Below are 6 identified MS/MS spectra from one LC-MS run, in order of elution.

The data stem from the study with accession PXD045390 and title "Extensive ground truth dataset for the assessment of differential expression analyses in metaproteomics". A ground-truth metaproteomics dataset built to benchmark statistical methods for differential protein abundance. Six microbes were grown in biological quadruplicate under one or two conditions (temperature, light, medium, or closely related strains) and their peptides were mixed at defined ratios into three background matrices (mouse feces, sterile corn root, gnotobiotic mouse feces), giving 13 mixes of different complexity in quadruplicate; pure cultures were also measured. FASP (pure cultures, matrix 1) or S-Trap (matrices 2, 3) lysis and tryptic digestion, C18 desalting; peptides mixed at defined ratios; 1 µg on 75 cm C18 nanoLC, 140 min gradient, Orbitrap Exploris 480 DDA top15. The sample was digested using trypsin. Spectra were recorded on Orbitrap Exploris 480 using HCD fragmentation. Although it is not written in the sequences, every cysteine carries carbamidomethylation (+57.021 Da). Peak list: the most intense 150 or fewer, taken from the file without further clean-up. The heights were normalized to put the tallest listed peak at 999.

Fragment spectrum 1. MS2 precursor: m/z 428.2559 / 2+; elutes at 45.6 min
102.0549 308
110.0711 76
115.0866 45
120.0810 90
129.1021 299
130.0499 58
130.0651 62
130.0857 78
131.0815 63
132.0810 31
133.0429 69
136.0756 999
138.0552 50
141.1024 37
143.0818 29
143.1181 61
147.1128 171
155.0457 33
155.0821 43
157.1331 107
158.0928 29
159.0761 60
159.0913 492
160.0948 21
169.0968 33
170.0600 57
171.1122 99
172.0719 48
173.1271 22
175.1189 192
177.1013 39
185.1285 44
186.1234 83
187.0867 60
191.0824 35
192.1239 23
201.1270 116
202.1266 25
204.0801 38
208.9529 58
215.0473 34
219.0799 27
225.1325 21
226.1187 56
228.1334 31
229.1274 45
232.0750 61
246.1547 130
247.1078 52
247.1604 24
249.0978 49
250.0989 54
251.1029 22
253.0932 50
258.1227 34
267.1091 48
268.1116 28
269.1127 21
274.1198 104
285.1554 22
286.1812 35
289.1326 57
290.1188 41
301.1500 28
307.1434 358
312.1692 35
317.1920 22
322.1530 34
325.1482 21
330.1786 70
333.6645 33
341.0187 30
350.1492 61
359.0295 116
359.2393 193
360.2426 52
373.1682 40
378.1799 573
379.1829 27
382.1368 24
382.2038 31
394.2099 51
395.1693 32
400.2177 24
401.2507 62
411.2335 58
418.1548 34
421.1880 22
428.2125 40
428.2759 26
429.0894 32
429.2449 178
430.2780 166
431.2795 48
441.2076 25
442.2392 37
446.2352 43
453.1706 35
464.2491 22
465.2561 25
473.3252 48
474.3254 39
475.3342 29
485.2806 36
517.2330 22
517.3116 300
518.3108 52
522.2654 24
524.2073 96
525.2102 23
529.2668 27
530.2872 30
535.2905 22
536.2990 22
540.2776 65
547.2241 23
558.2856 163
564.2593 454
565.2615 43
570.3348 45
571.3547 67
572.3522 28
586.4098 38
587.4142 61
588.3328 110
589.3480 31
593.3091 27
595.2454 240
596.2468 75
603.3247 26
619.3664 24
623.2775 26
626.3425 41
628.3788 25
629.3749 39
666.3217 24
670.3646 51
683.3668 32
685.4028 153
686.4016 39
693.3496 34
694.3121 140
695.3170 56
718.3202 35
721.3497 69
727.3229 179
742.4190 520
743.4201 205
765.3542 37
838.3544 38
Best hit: IGGGPTVVR, 0.90
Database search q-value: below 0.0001
Identified fragments: a2 at 143.12; y1-NH3 at 158.09; b2 at 171.11; y1 at 175.12; b3 at 228.13; b4 at 285.16; y5(2+) at 286.18; b5 at 382.20; y5 at 571.35; y6 at 628.38; y7 at 685.40; y7+i at 686.40; y8 at 742.42; y8+i at 743.42
Probable co-eluting peptide: AADHEAVASALAR, charge 3, m/z 427.89; its peaks: b2 at 143.08; y2 at 246.15; y3 at 359.24; b4 at 395.17; y4 at 430.28; y5 at 517.31; b5 at 524.21; b6 at 595.25; b7 at 694.31; b8 at 765.35

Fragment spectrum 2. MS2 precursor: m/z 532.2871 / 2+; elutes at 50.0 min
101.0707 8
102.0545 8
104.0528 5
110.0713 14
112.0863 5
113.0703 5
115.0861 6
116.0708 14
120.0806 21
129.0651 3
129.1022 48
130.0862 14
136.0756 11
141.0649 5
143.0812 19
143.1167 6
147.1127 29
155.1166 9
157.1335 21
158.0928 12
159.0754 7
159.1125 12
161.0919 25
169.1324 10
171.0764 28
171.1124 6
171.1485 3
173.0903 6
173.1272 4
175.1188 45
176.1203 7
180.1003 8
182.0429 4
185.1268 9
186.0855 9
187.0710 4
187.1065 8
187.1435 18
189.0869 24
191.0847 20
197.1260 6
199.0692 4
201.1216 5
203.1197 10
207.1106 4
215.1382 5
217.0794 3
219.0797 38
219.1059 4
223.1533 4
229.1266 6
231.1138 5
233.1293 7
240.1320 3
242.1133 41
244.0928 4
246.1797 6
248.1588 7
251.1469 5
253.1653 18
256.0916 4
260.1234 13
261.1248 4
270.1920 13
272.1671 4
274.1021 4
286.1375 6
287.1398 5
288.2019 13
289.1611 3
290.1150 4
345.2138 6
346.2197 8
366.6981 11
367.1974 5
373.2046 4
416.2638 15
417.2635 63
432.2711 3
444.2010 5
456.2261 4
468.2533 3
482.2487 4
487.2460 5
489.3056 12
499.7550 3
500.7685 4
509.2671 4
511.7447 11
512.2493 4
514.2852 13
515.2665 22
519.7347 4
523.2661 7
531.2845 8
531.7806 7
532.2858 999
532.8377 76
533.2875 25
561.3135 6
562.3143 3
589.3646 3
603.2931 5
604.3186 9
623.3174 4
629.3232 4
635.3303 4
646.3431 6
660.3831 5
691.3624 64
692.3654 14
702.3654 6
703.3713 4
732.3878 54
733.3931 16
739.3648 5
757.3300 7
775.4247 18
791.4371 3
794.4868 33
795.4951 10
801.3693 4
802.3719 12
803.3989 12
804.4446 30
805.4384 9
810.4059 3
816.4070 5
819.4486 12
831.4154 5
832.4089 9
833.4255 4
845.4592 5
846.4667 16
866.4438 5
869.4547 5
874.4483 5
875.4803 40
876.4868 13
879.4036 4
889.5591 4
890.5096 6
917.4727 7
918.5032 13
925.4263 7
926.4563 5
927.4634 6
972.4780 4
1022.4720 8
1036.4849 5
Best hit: STAISDAGITK, 0.98
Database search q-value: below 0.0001
Identified fragments: y1-H2O at 129.10; y1-NH3 at 130.09; y1 at 147.11; a2 at 161.09; b2-H2O at 171.08; b2 at 189.09; b3-H2O at 242.11; int(DAG) at 244.09; y2 at 248.16; int(SDA-H2O) at 256.09; b3 at 260.12; b3+i at 261.12; int(SDA) at 274.10; a4 at 345.21; b4 at 373.20; y5 at 489.31; prec(2+) at 532.29; y7 at 691.36; y7+i at 692.37; y8 at 804.44; b9 at 816.41; y9 at 875.48; y9+i at 876.49

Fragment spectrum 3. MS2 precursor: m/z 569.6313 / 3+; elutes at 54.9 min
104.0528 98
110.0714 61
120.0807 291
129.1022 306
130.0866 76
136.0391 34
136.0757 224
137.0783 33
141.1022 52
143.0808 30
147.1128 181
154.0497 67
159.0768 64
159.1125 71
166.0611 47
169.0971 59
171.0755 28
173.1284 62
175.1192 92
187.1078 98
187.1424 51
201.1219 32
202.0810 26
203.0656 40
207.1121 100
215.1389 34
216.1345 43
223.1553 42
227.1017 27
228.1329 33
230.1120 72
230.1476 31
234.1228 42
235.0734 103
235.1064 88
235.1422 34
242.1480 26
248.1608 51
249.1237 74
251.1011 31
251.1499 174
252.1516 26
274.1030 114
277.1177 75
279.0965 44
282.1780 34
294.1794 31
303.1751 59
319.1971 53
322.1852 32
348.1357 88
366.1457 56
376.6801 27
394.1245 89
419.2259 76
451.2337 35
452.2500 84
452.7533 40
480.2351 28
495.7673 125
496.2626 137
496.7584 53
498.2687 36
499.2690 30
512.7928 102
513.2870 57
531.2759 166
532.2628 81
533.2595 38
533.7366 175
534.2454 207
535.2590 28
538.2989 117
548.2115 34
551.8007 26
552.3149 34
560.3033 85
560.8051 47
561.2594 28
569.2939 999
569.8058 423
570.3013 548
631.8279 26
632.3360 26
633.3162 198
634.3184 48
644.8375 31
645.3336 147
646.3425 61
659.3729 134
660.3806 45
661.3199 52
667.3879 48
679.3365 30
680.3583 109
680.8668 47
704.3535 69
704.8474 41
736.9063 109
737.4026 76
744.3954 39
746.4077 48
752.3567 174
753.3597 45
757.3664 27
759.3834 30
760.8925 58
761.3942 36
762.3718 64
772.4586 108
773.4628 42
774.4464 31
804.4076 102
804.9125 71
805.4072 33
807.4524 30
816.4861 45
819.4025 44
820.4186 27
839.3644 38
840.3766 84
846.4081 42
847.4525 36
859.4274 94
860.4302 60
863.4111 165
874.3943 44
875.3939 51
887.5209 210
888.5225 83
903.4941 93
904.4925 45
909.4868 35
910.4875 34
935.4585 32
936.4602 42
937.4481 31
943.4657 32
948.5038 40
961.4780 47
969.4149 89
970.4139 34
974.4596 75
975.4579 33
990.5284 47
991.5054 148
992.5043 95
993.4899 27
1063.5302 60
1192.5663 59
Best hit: SM(ox)LANATDIKDLDRK, 0.98
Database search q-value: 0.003
Identified fragments: immonium M at 104.05; y1-H2O at 129.10; y1-NH3 at 130.09; y1 at 147.11; b2-CH4SO at 171.08; b2 at 235.07; b10(2+) at 531.28; y9(2+) at 552.31; y11(2+) at 644.84; b12(2+) at 645.33; y12(2+) at 680.36; y13(2+) at 736.91; y13(2+)+i at 737.40; y6 at 774.45; y7 at 887.52; y7+i at 888.52

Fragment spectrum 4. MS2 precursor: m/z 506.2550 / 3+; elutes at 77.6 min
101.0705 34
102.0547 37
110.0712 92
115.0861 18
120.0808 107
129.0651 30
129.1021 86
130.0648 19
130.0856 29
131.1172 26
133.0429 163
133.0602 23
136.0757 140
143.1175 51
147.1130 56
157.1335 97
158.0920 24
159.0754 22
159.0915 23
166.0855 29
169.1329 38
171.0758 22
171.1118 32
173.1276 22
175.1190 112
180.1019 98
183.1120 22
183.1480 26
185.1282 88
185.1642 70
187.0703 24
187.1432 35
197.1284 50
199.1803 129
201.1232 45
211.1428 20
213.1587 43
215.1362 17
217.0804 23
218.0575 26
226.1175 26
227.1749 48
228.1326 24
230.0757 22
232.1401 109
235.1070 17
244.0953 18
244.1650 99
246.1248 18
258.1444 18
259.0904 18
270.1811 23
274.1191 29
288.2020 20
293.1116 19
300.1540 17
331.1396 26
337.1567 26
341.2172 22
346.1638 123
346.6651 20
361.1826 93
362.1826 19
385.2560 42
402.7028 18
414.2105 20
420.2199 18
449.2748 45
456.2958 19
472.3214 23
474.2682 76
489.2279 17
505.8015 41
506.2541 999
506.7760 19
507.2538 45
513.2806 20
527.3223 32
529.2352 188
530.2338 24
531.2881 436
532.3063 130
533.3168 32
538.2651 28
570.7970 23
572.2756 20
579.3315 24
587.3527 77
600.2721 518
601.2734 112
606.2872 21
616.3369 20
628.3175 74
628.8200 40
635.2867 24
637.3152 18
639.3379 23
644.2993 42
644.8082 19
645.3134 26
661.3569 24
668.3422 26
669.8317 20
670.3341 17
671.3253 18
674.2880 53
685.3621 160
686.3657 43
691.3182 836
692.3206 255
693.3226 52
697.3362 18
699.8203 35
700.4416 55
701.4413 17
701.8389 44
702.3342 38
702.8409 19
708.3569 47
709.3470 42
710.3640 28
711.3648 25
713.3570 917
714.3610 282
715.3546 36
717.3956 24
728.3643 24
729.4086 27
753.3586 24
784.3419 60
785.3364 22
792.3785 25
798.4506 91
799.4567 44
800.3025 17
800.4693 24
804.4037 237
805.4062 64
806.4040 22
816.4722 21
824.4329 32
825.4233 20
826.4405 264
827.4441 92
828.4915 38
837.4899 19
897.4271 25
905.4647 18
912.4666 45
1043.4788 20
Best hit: RGEADALICGLEGR, 0.99
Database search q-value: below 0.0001
Identified fragments: immonium E at 102.05; immonium C(cam) at 133.04; int(GL-CO) at 143.12; int(AL-CO) at 157.13; y1-NH3 at 158.09; int(GE-CO) at 159.08; int(GL) at 171.11; y1 at 175.12; int(AL) at 185.13; int(GE) at 187.07; int(LI-CO) at 199.18; int(CG) at 218.06; int(LI) at 227.17; y2 at 232.14; int(IC-CO) at 246.12; int(IC) at 274.12; int(DAL) at 300.15; y6-H2O(2+) at 337.16; y6(2+) at 346.16; y6(2+)+i at 346.67; y3 at 361.18; y3+i at 362.18; y7(2+) at 402.70; b4 at 414.21; y4 at 474.27; prec(3+) at 506.25; y5-H2O at 513.28; b5 at 529.24; b5+i at 530.23; y5 at 531.29; a6 at 572.28; b6 at 600.27; b6+i at 601.27; y6-NH3 at 674.29; a7 at 685.36; a7+i at 686.37; y6 at 691.32; y6+i at 692.32; y6+2i at 693.32; b7 at 713.36; b7+i at 714.36; a8 at 798.45; a8+i at 799.46; y7 at 804.40; y7+i at 805.41; y7+2i at 806.40; b8 at 826.44; b8+i at 827.44

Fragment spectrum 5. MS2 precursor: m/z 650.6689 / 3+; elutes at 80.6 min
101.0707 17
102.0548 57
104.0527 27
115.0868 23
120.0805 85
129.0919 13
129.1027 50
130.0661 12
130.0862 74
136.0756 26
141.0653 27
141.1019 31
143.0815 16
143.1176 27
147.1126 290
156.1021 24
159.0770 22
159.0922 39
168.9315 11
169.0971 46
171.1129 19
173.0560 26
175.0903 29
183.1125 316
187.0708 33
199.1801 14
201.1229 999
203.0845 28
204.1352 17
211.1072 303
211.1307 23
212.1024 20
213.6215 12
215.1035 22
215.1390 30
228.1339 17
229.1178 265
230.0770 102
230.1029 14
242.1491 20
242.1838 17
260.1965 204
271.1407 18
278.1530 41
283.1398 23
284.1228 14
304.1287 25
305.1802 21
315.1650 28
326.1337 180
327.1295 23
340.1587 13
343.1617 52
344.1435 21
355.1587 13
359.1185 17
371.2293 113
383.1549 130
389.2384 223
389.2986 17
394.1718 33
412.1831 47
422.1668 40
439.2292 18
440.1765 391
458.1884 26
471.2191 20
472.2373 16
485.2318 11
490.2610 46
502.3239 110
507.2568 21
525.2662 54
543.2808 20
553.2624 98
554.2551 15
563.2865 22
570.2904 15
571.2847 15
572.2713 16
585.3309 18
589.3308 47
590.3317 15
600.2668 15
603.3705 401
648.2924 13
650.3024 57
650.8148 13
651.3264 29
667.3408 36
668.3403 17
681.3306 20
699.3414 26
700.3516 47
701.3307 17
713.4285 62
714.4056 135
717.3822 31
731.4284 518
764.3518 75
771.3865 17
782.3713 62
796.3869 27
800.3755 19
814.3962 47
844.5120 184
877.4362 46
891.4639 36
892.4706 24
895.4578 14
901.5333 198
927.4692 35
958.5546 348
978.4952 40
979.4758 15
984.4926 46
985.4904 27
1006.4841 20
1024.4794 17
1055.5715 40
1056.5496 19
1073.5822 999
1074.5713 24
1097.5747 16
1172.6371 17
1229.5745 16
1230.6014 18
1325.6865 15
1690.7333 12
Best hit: ADPANGVVEIGGVAHGVEMK, 0.90
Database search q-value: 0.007
Identified fragments: immonium E at 102.05; immonium M at 104.05; y1-H2O at 129.10; y1-NH3 at 130.09; y1 at 147.11; a2 at 159.08; b2 at 187.07; y2 at 278.15; b3 at 284.12; b4 at 355.16; y5 at 563.29; y6 at 700.35; y7 at 771.39; y9 at 927.47; y10 at 984.49; y10+i at 985.49; b11-NH3 at 1006.48; y11 at 1097.57; y13 at 1325.69
Probable co-eluting peptide: EVDGGLQTIEIK, charge 2, m/z 651.35; its peaks: b2 at 229.12; y2 at 260.20; b3 at 344.14; y3 at 389.24; b5 at 458.19; y4 at 502.32; y5 at 603.37; y6 at 731.43; b8 at 800.38; y7 at 844.51; y8 at 901.53; y9 at 958.55; y10 at 1073.58

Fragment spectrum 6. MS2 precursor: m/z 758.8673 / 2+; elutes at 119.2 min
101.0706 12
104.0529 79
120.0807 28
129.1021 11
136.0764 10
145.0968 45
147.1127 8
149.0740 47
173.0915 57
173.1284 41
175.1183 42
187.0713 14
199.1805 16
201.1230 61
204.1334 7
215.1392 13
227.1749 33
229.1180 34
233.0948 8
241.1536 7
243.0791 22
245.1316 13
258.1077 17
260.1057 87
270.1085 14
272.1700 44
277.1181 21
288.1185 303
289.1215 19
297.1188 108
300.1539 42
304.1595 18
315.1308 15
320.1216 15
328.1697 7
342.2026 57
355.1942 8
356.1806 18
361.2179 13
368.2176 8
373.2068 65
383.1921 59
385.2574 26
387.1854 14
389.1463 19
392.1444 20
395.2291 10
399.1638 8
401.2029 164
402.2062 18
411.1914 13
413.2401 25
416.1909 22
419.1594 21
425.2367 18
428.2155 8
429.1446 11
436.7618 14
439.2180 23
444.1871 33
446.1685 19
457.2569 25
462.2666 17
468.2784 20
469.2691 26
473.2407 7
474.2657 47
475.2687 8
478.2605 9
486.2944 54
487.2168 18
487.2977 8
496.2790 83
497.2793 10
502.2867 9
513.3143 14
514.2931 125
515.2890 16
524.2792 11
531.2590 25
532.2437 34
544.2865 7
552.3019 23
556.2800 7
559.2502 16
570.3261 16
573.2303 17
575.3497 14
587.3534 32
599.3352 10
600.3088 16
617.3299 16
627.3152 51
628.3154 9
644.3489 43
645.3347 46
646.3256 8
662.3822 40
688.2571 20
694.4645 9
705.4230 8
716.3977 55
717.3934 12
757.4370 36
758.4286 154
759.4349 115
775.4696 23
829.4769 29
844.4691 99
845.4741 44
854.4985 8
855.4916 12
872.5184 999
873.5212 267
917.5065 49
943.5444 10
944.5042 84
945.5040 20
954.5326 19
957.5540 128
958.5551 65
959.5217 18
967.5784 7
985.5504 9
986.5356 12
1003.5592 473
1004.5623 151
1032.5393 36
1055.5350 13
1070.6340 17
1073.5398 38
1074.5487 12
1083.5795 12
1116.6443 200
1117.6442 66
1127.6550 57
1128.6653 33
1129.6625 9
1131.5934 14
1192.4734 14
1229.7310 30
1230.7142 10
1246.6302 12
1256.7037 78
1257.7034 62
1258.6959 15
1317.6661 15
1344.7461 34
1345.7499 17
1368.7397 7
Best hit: (pyro)-QGQFEDIEIGIER, 0.90
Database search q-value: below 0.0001
Identified fragments: immonium Q at 101.07; immonium F at 120.08; y1 at 175.12; b3 at 297.12; y2 at 304.16; a4 at 416.19; b4 at 444.19; y4 at 474.27; y4+i at 475.27; y5-NH3 at 570.33; b5 at 573.23; y5 at 587.35; b6 at 688.26; y6 at 716.40; y7 at 829.48; y8 at 944.50; y8+i at 945.50; y9-H2O at 1055.54; y9 at 1073.54; y9+i at 1074.55
Probable co-eluting peptide: MQEGILSLMQLPR, charge 2, m/z 758.40; its peaks: b2 at 260.11; y2 at 272.17; y3 at 385.26; b3 at 389.15; b4 at 446.17; y4 at 513.31; b5 at 559.25; y6 at 757.44; y7 at 844.47; y8 at 957.55; y9 at 1070.63; y10 at 1127.66; y11 at 1256.70